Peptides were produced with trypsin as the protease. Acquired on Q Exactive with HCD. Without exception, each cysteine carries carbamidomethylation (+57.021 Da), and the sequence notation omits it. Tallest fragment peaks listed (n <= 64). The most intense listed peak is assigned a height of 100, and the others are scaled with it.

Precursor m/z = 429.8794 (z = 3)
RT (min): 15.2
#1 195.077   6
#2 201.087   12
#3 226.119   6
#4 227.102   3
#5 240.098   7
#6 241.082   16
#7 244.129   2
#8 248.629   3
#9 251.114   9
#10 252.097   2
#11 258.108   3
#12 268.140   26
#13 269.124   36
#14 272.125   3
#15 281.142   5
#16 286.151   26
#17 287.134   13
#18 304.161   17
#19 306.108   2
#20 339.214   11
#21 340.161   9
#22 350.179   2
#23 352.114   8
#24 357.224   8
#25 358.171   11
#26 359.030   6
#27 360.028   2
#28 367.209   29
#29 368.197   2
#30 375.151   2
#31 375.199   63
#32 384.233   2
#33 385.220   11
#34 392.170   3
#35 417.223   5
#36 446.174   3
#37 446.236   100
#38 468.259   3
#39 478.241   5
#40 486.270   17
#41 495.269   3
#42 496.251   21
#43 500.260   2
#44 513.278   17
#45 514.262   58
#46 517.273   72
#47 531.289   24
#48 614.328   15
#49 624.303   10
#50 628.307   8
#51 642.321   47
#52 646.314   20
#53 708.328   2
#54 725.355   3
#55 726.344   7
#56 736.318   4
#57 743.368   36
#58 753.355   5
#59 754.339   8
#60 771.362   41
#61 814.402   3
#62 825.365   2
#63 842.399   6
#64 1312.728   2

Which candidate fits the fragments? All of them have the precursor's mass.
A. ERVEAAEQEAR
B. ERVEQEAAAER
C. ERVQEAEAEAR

Candidate B. Tally of matched b and y ions: 4 for A, 11 for B and 8 for C.

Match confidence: 99%
Fragment annotation: {"y2": 304.16, "y3": 375.20, "y4": 446.24, "y5": 517.27, "y6": 646.31, "b2": 286.15, "b3": 385.22, "b4": 514.26, "b5": 642.32, "b6": 771.36, "b7": 842.40, "y2-NH3": 287.13, "y3-NH3": 358.17, "y6-H2O": 628.31, "b2-H2O": 268.14, "b2-NH3": 269.12, "b3-H2O": 367.21, "b3-NH3": 368.20, "b4-H2O": 496.25, "b4-H2O^2": 248.63, "b6-H2O": 753.36, "b6-NH3": 754.34, "a3": 357.22, "a4": 486.27, "a5": 614.33, "a6": 743.37, "a7": 814.40, "internal-EA": 201.09, "internal-EQ-H2O": 240.10, "internal-EQ": 258.11, "internal-EAA": 272.13, "internal-RVEQ": 513.28}